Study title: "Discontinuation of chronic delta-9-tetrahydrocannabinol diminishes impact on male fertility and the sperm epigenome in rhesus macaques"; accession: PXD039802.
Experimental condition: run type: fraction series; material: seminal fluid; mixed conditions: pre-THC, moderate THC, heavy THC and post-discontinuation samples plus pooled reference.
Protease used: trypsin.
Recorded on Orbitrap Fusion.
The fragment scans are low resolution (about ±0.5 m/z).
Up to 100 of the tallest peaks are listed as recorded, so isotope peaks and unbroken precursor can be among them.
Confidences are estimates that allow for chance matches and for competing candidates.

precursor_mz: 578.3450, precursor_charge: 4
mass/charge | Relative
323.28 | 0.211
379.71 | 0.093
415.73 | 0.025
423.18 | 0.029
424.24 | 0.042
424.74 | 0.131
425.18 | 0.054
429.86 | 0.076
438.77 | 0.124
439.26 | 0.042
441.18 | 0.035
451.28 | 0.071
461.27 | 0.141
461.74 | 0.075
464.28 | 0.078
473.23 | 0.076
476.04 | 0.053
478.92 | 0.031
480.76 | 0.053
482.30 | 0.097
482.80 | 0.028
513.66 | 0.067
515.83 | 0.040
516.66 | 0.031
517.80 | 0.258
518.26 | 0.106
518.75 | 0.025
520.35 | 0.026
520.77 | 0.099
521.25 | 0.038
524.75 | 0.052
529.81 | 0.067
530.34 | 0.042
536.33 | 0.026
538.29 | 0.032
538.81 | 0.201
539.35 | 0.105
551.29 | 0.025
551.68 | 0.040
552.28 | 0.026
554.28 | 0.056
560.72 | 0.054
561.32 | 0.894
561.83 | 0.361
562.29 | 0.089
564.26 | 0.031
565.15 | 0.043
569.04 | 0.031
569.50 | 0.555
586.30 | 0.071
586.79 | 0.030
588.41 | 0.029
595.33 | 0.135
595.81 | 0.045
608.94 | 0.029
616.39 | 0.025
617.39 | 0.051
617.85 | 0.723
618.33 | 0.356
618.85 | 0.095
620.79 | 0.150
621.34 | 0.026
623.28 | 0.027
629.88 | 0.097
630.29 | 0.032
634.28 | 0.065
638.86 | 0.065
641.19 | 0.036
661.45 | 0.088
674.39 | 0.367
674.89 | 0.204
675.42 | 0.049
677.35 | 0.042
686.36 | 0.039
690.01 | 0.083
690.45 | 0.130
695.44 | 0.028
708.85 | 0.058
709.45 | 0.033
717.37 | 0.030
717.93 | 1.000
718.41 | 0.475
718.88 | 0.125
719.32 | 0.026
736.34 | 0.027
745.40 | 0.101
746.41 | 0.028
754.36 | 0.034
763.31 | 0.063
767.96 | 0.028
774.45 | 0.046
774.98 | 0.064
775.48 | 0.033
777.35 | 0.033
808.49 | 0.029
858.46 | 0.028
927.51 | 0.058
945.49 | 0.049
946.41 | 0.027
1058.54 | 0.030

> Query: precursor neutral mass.
2309.351 Da, the result of (m/z minus 1.00728) times 4.

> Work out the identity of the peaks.
717.93: y10++
561.32: y7++
617.85: y8++
674.39: y9++
517.80: y6++
538.81: b7++
461.27: y5++
595.33: b8++
438.77: b5++
745.40: b4-H2O
629.88: b9-H2O++
482.30: b6++
379.71: y4++
451.28: y1
634.28: b3
588.41: y2
746.41: b4-H2O M+1

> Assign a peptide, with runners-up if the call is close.
[TMTpro]-ELSELSLLSLYGIHK[TMTpro]
Reliability: confident, 99%

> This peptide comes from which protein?
acid phosphatase (ACP3, F7FVP6), residues 237 to 251 (not unique: other genes encoding it, 2).

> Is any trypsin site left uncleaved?
No missed cleavages.

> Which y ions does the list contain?
y1, y2, y4, y5, y6, y7, y8, y9 and y10.